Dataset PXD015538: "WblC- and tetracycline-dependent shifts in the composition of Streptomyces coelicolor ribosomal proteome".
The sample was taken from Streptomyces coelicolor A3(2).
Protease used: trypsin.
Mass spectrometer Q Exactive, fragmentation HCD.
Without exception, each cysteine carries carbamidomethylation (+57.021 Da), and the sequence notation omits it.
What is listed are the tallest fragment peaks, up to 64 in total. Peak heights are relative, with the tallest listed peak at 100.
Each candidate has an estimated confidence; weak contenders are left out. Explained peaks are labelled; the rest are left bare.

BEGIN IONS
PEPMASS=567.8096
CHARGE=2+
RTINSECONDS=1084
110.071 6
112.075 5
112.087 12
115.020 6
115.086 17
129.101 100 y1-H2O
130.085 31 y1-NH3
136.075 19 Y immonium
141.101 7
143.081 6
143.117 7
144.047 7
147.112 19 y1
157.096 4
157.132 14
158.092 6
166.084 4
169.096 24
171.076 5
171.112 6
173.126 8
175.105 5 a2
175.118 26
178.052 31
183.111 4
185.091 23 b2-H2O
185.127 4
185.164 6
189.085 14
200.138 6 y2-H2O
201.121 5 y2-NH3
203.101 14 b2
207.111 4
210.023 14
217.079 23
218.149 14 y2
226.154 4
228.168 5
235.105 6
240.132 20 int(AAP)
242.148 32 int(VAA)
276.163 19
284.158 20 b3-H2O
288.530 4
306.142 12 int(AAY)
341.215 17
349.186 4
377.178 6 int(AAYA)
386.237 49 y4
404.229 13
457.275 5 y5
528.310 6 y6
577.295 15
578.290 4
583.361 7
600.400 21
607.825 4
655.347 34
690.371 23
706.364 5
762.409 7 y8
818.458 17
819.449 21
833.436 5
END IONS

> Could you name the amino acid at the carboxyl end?
K, that is, lysine.

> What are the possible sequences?
TTVAAYAAPAAK (confidence 0.99)